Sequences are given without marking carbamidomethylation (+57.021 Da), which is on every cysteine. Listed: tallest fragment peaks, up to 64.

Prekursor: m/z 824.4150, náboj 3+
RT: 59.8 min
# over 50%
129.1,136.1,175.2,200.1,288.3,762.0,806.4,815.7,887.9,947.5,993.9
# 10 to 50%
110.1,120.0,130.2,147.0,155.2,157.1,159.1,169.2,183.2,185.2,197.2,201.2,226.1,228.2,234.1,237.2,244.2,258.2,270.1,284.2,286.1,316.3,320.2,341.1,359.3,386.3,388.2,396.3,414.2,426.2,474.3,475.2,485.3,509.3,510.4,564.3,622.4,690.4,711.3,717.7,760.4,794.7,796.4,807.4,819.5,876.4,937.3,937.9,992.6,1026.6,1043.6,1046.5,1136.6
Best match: AQWVLVHDAARPCLHQDDLAR
ID confidence: 0.99
PTMs: only the fixed ones; Monoisotopic mass: 2470.2288 Da; Share of listed intensity explained: 37%; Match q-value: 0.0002; Neutral mass: 2470.223 Da
Explained peaks: y1 at 175.2; b2 at 200.1; y15^2+ at 887.9; y17^2+ at 993.9; y13^2+ at 762.0; b3 at 386.3; y3 at 359.3; H immonium at 110.1; y14^2+ at 819.5; W immonium at 159.1; y18^2+ at 1043.6; y4 at 474.3; y16^2+ at 937.3; y19^2+ at 1136.6; y1-H2O at 157.1; y2-H2O at 228.2; b4 at 485.3; y9^2+ at 564.3; a9 at 992.6

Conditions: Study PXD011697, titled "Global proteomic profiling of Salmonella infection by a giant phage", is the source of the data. Conditions of this sample: organism: Salmonella enterica serovar Typhimurium; material: cells; medium: M9CA medium with glucose. Protein digestion was performed with trypsin. Spectra from Orbitrap Fusion Lumos. Fragments were measured at unit resolution, so match them within 0.5 m/z.